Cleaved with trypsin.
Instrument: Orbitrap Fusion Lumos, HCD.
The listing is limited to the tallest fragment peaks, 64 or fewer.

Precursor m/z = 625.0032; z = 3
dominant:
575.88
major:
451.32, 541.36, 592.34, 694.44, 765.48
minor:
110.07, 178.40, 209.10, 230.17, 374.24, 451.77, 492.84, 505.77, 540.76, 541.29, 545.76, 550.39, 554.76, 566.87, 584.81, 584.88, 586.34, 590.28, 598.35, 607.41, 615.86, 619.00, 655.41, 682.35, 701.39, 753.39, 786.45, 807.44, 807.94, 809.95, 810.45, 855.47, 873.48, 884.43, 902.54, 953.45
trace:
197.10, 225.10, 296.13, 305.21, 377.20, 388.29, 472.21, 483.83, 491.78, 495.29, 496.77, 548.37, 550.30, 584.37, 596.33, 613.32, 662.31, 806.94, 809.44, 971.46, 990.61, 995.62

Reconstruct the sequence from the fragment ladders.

The neutral mass is 1871.988 Da for the 3+ precursor at m/z 625.0032.

We read the y series from the C-terminus, starting from water plus a proton (19.018):
y1 451.32: +432.30 = K(+304.21)
y2 550.39: +99.07 = V
y3 607.41: +57.02 = G
y4 694.44: +87.03 = S
y5 765.48: +71.04 = A
y6 902.54: +137.06 = H
Beyond the last y ion, up to the whole peptide (MH+): 970.46 = an open gap

Stepping through the b ions from the N-terminus, beginning from a proton (1.007):
b1 472.21: +471.20 = S(+79.97) with the terminal +304.21
b3 682.35: +210.14 = a gap, perhaps L/I + P
b4 753.39: +71.04 = A
b5 884.43: +131.04 = M
b6 971.46: +87.03 = S

Together the steps give [TMTpro]-S[Phospho][210.14 Da]AMSHASGVK[TMTpro], with each open stretch written as its mass.

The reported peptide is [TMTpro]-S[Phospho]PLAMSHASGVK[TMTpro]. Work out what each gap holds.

210.14 Da is PL, whose residues add up to 210.137.
Total: 1871.983 Da calculated, 1871.988 Da from the precursor.

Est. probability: 99%
Explained peaks:
| m/z | ion |
|---|---|
| 110.07 | immonium H |
| 197.10 | int SH-CO |
| 209.10 | int HA |
| 225.10 | int SH |
| 296.13 | int SHA |
| 305.21 | cleaved tag |
| 374.24 | y5-H2O^2 |
| 451.32 | y1 |
| 451.77 | y6^2 |
| 472.21 | b1 |
| 495.29 | y7^2 |
| 505.77 | b7-H3PO4^2 |
| 541.29 | b8-H3PO4^2 |
| 545.76 | b7-H2O^2 |
| 550.39 | y2 |
| 554.76 | b7^2 |
| 584.37 | b3-H3PO4 |
| 584.81 | b9-H3PO4^2 |
| 590.28 | b8^2 |
| 592.34 | precursor-H3PO4^3 |
| 596.33 | y9^2 |
| 607.41 | y3 |
| 613.32 | b10-H3PO4^2 |
| 619.00 | precursor-H2O^3 |
| 655.41 | b4-H3PO4 |
| 662.31 | b10^2 |
| 682.35 | b3 |
| 694.44 | y4 |
| 701.39 | y11^2 |
| 753.39 | b4 |
| 765.48 | y5 |
| 786.45 | b5-H3PO4 |
| 873.48 | b6-H3PO4 |
| 884.43 | b5 |
| 902.54 | y6 |
| 953.45 | b6-H2O |
| 971.46 | b6 |